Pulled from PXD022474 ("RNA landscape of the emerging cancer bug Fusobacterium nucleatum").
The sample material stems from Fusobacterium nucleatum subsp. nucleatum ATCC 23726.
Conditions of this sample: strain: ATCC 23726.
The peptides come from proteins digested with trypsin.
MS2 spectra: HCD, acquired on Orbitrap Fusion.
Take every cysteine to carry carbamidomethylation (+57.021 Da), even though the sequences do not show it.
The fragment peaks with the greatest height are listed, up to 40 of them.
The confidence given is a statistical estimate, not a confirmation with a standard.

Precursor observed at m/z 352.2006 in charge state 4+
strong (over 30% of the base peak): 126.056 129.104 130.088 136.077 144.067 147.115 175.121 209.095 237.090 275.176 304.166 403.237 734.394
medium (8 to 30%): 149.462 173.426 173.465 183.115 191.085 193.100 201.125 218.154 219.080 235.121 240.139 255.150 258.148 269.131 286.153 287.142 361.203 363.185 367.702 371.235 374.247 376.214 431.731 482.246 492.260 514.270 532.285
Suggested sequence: KELEPHQVAVGAK
Probability correct: 99%
Runners-up: nothing close
Modified residues: none
Mass error: +0.6 ppm
Cleavages seen: 8 of 12
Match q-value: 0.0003
Species: Fusobacterium nucleatum
Order not fixed by the main ion series: K1-E2, E4-H6, V8-A9
Ions assigned: 129.104 = y1-H2O; 130.088 = y1-NH3; 147.115 = y1; 201.125 = y2-NH3; 218.154 = y2; 240.139 = b2-H2O; 258.148 = b2; 275.176 = y3; 363.185 = internal PHQ; 367.702 = b6^2+; 371.235 = b3; 374.247 = y4; 431.731 = b7^2+; 734.394 = b6